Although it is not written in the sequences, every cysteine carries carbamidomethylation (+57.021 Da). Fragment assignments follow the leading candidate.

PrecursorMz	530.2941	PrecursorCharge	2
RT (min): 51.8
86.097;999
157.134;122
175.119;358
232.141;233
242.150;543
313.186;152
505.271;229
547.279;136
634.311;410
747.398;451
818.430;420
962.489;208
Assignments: 86.10 [imm L/I], 175.12 [y1], 232.14 [y2], 242.15 [b3], 313.19 [b4], 505.27 [y5], 634.31 [y6], 747.40 [y7], 818.43 [y8]
Likeliest peptide: GALALESVSGR [99%]
PTMs: none
Formula: C44H78N14O16
Theoretical neutral mass: 1058.5720 Da
Precursor mass error: +1.5 ppm
Cleavages seen: 6 of 10
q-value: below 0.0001
Source protein: NRDE family protein (NMQ05_16665, A0ACD4B5Q3)
Observed mass: 1058.574 Da
Residues whose order the peaks leave open: G1-L3, S7-S9

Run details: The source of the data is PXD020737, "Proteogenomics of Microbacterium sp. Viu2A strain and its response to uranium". The biological source of the sample is Microbacterium sp. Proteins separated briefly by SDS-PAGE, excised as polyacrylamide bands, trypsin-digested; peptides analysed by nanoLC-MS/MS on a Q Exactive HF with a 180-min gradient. Sample details: strain: Viu2A. enzyme=trypsin. Instrument used: Q Exactive HF.